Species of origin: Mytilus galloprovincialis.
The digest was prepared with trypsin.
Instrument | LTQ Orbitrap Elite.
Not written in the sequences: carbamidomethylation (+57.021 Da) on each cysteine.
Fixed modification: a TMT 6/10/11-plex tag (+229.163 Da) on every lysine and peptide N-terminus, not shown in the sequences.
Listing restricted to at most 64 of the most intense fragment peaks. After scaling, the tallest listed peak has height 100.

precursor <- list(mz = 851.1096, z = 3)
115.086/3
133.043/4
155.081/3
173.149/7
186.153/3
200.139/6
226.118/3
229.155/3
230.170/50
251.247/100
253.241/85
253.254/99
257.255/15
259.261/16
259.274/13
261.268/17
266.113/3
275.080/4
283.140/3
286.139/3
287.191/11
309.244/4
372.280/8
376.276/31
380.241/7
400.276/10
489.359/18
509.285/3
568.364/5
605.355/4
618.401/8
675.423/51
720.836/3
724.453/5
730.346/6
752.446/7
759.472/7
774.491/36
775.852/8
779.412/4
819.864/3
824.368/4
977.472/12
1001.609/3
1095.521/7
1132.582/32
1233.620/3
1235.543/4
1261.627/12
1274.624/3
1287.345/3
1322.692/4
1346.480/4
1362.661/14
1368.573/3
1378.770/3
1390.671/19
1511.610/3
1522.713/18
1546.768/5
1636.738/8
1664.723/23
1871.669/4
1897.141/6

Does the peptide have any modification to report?
No, none to report.

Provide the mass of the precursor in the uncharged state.
Evaluating 3 × (m/z − 1.00728) gives 2550.307 Da.

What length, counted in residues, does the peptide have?
Its length is 16 residues.

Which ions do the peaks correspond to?
675.42 y4 | 230.17 whole tag | 774.49 y5 | 1132.58 b6 | 376.28 y1 | 1390.67 b8 | 489.36 y2 | 1261.63 b7 | 287.19 b1 | 618.40 y3 | 775.85 b9^2+ | 759.47 b3 | 380.24 b3^2+ | 824.37 b10-NH3^2+ | 133.04 imm C(cam) | 1001.61 y7 | 509.29 b5^2+ | 286.14 int VGE

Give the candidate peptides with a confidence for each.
{"GKDEEDEECNIVGELK": "confident, 99%"}

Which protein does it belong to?
Myoferlin x1 isoform (AM593_07743, A0A3L5TUK5), residues 418 to 433.

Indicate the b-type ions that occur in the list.
b1, b3, b5, b6, b7, b8 and b9.